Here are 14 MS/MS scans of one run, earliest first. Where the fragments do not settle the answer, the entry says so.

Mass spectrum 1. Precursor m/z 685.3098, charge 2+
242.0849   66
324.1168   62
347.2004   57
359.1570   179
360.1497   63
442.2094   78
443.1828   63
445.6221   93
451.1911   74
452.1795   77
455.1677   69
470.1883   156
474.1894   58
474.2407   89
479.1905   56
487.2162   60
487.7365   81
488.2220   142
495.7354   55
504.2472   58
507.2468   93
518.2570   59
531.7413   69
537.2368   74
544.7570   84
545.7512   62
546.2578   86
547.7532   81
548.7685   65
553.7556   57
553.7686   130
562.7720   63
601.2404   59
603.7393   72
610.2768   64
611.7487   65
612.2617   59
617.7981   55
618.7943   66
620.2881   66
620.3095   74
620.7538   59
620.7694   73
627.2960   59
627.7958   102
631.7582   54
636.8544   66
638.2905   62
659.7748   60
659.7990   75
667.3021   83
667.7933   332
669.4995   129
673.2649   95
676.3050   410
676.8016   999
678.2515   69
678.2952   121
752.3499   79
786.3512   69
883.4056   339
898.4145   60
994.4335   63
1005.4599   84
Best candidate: QETQPGKEHAMN
Chance of being right: 99%
Peaks accounted for: 359.1570: b3, 442.2094: y8^2+, 455.1677: y4-NH3, 470.1883: b4-NH3, 487.2162: b4, 544.7570: b10-H2O^2+, 547.7532: y10-H2O^2+, 553.7686: b10^2+, 601.2404: y5, 610.2768: b11-H2O^2+, 676.3050: prec-H2O^2+, 676.8016: prec-NH3^2+, 752.3499: b7-NH3, 786.3512: y7, 883.4056: y8, 898.4145: b8, 994.4335: y9-NH3

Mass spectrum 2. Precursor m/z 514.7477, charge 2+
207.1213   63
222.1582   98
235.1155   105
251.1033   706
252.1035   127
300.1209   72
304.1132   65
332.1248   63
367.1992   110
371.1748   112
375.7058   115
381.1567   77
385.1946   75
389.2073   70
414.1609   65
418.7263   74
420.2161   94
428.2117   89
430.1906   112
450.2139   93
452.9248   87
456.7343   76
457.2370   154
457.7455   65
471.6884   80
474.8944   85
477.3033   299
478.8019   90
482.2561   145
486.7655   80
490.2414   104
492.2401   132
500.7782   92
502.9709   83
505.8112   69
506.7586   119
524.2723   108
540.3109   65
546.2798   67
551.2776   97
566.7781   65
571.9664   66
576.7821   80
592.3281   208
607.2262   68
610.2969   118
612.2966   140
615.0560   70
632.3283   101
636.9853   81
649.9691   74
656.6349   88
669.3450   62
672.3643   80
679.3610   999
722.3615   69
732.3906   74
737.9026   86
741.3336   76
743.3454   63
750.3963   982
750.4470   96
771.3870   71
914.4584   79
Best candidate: DYASDTTKK
Chance of being right: 99%
Peaks accounted for: 251.1033: a2, 304.1132: int. SDT, 332.1248: b3-H2O, 375.7058: y7^2+, 457.2370: y8^2+, 477.3033: y4, 592.3281: y5, 679.3610: y6, 732.3906: y7-H2O, 750.3963: y7

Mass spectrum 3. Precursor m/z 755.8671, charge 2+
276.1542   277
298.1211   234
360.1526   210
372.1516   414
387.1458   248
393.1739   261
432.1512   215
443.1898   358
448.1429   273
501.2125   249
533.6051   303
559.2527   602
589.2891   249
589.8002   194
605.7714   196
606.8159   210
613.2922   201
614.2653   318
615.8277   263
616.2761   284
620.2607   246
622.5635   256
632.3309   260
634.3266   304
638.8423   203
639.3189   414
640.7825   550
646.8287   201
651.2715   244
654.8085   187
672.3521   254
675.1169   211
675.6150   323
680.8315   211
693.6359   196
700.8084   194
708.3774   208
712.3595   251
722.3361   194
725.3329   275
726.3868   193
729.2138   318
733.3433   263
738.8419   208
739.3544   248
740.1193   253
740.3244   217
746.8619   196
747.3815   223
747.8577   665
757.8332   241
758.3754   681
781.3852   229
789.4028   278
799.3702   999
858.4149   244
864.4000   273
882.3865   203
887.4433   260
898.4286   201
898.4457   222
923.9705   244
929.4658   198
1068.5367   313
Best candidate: NEQAGIVGHRDVTD
Chance of being right: 80%
Peaks accounted for: 372.1516: b3, 443.1898: b4, 589.2891: b11^2+, 613.2922: b6, 634.3266: y12^2+, 680.8315: b13-NH3^2+, 712.3595: b7, 725.3329: y6-NH3, 746.8619: prec-H2O^2+, 799.3702: y7, 898.4457: y8, 1068.5367: y10

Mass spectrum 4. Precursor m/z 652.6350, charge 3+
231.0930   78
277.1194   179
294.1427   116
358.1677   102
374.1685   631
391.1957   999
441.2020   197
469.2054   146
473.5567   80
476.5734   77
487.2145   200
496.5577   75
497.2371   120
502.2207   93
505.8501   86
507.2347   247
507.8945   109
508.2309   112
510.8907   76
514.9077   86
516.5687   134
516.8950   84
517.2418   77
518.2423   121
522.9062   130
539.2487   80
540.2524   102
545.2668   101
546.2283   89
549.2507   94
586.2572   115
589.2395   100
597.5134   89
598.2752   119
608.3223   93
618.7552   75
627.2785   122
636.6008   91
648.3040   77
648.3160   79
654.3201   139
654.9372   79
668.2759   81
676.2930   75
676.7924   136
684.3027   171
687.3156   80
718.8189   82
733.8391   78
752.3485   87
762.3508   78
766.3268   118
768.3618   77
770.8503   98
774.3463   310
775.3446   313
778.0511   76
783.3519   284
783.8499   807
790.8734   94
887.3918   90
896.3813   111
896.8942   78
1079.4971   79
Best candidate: QETQPGKEHAM[+15.9949]NPTPQF
Chance of being right: 90%
Peaks accounted for: 277.1194: y2-NH3, 294.1427: y2, 374.1685: y3-NH3, 391.1957: y3, 441.2020: b8-NH3^2+, 469.2054: b4-H2O, 487.2145: b4, 518.2423: b9^2+, 627.2785: b11^2+, 684.3027: b12^2+, 752.3485: b7-NH3, 774.3463: b14-H2O^2+, 783.3519: b14^2+, 887.3918: b16-NH3^2+

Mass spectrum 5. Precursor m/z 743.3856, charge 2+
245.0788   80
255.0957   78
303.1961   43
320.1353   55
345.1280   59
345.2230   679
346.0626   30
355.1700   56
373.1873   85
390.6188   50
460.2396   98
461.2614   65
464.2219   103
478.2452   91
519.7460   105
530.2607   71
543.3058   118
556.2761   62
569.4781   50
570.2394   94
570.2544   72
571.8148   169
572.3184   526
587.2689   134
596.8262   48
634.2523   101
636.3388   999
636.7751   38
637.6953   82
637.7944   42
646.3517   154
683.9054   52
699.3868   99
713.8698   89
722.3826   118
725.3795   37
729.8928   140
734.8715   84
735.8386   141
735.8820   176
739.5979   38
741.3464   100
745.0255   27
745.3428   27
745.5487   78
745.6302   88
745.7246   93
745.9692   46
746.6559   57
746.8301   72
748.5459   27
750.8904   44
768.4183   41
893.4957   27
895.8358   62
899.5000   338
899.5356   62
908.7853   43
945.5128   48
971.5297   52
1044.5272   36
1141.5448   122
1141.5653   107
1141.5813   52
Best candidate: VDESRPGVVSDGLR
Chance of being right: 90%
Peaks accounted for: 345.2230: y3, 530.2607: y5-NH3, 570.2544: b5-NH3, 571.8148: y11^2+, 587.2689: b5, 636.3388: y12^2+, 646.3517: y6, 734.8715: prec-NH3^2+, 741.3464: b7, 899.5000: y9, 1141.5448: b11

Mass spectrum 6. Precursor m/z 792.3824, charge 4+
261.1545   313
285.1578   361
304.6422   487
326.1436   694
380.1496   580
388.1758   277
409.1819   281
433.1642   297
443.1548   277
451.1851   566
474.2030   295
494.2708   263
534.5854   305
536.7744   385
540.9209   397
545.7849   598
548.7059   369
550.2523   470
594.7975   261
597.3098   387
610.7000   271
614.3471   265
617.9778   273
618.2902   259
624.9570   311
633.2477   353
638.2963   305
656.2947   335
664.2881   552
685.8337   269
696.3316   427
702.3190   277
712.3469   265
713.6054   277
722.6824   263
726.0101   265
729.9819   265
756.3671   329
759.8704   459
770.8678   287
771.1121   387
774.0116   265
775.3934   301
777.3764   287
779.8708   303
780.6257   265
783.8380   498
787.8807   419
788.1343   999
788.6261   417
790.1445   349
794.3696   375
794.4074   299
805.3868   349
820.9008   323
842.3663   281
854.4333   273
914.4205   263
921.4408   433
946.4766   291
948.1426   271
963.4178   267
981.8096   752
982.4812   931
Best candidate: SHTTTQVVHVYDHNDGVSTGEVRDISANK
Chance of being right: 60%
Peaks accounted for: 261.1545: y2, 326.1436: b3, 409.1819: b4-H2O, 536.7744: b10-H2O^2+, 545.7849: b10^2+, 656.2947: b6, 726.0101: y20^3+, 787.8807: prec-H2O^4+, 788.1343: prec-H2O^4+ isotope, 854.4333: b8

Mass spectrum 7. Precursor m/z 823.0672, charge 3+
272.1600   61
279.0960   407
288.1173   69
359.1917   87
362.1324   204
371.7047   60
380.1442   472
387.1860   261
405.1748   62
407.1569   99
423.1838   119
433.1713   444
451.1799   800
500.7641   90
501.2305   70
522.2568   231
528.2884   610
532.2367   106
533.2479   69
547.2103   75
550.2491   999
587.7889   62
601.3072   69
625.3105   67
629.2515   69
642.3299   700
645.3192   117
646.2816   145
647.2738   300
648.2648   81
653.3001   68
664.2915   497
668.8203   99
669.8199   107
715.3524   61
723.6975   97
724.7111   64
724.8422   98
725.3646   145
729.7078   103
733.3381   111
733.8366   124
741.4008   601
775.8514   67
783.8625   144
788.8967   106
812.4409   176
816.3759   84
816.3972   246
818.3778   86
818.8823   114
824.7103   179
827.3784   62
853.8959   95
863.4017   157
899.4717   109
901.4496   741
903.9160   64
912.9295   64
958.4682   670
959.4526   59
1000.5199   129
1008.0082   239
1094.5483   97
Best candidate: YDTAVNPQQRYETSAVNPQQR via the M+2 peak
Chance of being right: 99%
Peaks accounted for: 272.1600: int. TAV, 279.0960: b2, 288.1173: int. DTA, 359.1917: int. TSAV, 362.1324: b3-H2O, 380.1442: b3, 387.1860: int. DTAV, 423.1838: a4, 433.1713: b4-H2O, 451.1799: b4, 500.7641: y9^2+, 522.2568: a5, 528.2884: y4, 532.2367: b5-H2O, 550.2491: b5, 625.3105: y5-NH3, 642.3299: y5, 646.2816: b6-H2O, 647.2738: b6-NH3, 664.2915: b6, 668.8203: b11^2+, 733.3381: b12^2+, 733.8366: b12^2+ isotope, 741.4008: y6, 783.8625: b13^2+, 788.8967: y13^2+, 812.4409: y7, 816.3972: prec-H2O^3+, 818.3778: b14-H2O^2+, 818.8823: b14-H2O^2+ isotope, 827.3784: b14^2+, 853.8959: b15-H2O^2+, 899.4717: y8, 901.4496: y15^2+, 903.9160: b16-NH3^2+, 958.4682: y16^2+, 1000.5199: y9, 1008.0082: y17^2+

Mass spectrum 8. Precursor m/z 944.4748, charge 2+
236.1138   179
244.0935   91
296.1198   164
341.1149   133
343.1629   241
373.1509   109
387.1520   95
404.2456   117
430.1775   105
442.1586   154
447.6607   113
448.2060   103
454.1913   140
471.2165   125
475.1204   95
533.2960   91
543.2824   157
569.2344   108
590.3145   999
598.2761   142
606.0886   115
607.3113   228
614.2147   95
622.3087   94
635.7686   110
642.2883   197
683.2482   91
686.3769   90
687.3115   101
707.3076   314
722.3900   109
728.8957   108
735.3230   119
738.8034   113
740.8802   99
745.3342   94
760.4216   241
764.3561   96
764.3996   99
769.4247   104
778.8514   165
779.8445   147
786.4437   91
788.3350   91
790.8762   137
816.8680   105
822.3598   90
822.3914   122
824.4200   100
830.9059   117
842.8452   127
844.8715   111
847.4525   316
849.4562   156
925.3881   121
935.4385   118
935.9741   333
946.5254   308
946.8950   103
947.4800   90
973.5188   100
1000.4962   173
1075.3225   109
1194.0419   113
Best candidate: QVDQGGGSNVVSGIGETVGK
Chance of being right: 99%
Peaks accounted for: 343.1629: b3, 404.2456: y4, 454.1913: b4-NH3, 471.2165: b4, 533.2960: y5, 590.3145: y6, 642.2883: b7, 686.3769: y7-NH3, 760.4216: y8, 764.3996: y17-H2O^2+, 822.3914: y18-NH3^2+, 830.9059: y18^2+, 847.4525: y9, 925.3881: b10-NH3, 935.9741: prec-NH3^2+, 946.5254: y10

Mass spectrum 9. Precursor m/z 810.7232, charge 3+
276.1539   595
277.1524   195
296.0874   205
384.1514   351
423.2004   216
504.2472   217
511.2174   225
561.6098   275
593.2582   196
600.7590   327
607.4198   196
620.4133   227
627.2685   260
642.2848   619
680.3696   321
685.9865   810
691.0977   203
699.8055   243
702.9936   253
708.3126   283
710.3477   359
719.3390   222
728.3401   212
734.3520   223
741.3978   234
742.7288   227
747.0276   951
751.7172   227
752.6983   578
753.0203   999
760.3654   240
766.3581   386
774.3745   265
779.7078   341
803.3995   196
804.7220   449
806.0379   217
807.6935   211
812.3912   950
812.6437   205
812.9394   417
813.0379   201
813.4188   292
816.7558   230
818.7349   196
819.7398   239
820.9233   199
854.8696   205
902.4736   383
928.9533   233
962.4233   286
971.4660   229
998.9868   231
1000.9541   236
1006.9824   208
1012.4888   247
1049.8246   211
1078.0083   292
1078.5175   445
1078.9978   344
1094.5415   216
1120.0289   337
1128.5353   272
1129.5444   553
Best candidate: NESAGFVGHETATNIARNEGVTVG
Chance of being right: 60%
Peaks accounted for: 276.1539: y3, 384.1514: b4-H2O, 423.2004: int. VGHE, 600.7590: b12^2+, 642.2848: b13-H2O^2+, 699.8055: b14-NH3^2+, 708.3126: b14^2+, 804.7220: prec-H2O^3+, 813.4188: y8-H2O, 902.4736: y9, 1078.0083: b21^2+, 1078.5175: b21^2+ isotope, 1120.0289: b22-NH3^2+, 1128.5353: b22^2+

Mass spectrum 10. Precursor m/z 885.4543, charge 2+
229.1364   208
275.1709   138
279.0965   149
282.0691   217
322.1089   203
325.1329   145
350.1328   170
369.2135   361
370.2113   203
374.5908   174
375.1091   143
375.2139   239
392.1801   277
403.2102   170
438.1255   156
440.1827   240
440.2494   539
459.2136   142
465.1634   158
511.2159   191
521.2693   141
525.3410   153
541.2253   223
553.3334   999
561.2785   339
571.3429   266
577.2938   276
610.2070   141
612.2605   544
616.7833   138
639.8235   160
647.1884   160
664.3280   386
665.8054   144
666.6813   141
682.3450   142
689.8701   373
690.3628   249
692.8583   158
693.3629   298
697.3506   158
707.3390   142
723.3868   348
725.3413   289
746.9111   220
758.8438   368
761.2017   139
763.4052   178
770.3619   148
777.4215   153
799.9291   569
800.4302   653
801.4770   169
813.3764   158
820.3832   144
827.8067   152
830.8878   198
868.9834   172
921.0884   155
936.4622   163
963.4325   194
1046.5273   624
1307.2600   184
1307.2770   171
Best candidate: no peptide assigned

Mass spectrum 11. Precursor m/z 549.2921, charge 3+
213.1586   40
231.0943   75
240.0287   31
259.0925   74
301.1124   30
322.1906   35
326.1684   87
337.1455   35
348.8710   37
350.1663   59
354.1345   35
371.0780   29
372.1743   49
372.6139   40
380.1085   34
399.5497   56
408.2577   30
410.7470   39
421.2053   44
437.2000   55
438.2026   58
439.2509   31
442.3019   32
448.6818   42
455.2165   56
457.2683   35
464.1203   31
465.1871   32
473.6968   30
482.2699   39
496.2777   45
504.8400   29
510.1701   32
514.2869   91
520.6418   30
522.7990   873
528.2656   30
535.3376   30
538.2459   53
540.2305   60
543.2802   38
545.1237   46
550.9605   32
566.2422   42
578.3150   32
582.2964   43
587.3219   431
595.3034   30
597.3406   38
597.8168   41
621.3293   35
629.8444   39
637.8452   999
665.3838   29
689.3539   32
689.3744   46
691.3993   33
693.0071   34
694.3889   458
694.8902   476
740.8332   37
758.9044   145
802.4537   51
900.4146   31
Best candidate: EEITEPQLERVFR
Chance of being right: 99%
Peaks accounted for: 231.0943: a2, 259.0925: b2, 322.1906: y2, 372.1743: b3, 455.2165: b4-H2O, 514.2869: y8-NH3^2+, 522.7990: y8^2+, 543.2802: prec-H2O^3+, 578.3150: y9-H2O^2+, 587.3219: y9^2+, 637.8452: y10^2+, 689.3744: y5-NH3, 694.3889: y11^2+, 694.8902: y11^2+ isotope, 758.9044: y12^2+, 802.4537: y6-NH3

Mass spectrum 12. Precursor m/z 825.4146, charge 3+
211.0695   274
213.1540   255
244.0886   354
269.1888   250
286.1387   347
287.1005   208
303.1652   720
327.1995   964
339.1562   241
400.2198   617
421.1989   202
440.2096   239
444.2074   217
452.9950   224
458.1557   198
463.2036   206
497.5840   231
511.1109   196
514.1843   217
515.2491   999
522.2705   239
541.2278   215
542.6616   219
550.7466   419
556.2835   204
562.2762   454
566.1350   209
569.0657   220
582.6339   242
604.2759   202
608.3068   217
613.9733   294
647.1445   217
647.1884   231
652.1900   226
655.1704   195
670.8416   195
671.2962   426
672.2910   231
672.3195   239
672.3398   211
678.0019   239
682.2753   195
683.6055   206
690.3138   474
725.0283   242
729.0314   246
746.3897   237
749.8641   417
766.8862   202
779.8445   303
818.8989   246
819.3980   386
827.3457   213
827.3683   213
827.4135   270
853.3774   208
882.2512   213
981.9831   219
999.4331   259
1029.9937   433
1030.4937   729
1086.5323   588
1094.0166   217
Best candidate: ASLQDSSYFTGQVLHPNGGVIVNA
Chance of being right: 60%
Peaks accounted for: 286.1387: y3-NH3, 303.1652: y3, 327.1995: int. IVN, 400.2198: b4, 444.2074: int. SLQD, 515.2491: b5, 671.2962: b7-H2O, 672.2910: b7-NH3, 819.3980: prec-H2O^3+, 999.4331: b9, 1029.9937: b20^2+, 1030.4937: b20^2+ isotope, 1086.5323: b21^2+

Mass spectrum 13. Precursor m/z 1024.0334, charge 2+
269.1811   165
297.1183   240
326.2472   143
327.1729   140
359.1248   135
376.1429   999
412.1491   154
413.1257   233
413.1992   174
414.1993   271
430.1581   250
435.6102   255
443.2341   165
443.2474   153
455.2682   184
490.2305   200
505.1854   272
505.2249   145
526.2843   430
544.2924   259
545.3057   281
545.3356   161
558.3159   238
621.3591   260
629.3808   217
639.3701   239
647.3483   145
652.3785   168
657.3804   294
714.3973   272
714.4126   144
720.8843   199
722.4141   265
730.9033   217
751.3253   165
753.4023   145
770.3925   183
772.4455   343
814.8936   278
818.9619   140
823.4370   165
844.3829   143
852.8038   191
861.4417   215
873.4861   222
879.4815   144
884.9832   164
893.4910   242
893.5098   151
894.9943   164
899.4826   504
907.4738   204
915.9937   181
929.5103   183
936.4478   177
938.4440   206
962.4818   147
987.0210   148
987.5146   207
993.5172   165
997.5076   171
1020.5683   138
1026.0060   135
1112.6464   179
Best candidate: VITETLGGQVLGKFVENADG
Chance of being right: 99%
Peaks accounted for: 359.1248: y4-NH3, 376.1429: y4, 414.1993: int. VENA, 430.1581: int. ENAD, 443.2474: b4, 490.2305: int. FVEN, 505.1854: y5, 526.2843: b5-H2O, 544.2924: b5, 629.3808: a6, 639.3701: b6-H2O, 657.3804: b6, 714.3973: b7, 722.4141: b14^2+, 751.3253: y7, 753.4023: b8-H2O, 884.9832: b17-NH3^2+, 893.4910: b17^2+, 899.4826: b9, 936.4478: y9

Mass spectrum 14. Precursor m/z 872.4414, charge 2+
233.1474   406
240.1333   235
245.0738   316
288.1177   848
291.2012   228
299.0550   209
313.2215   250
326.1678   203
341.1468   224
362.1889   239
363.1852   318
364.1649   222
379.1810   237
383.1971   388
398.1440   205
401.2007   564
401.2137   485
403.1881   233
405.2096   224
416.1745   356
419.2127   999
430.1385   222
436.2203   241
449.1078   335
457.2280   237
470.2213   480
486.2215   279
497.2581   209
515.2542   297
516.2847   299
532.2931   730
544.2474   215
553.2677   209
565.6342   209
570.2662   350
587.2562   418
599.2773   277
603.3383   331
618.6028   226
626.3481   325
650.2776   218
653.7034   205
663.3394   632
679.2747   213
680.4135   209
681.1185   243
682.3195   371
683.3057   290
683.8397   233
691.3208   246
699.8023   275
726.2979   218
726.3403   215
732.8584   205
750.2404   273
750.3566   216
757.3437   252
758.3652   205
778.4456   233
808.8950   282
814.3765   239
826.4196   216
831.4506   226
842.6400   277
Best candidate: GVTQEGQGGVLDAIGETI
Chance of being right: 99%
Peaks accounted for: 233.1474: y2, 240.1333: b3-H2O, 288.1177: int. GET, 362.1889: y3, 401.2007: y4-H2O, 416.1745: int. TQEG, 419.2127: y4, 515.2542: b5, 532.2931: y5, 603.3383: y6, 682.3195: b7-H2O, 683.3057: b7-NH3, 757.3437: b8, 814.3765: b9, 831.4506: y8

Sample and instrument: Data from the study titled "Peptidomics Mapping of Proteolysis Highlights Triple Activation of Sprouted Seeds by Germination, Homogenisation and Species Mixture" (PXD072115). Instrument used: timsTOF Pro.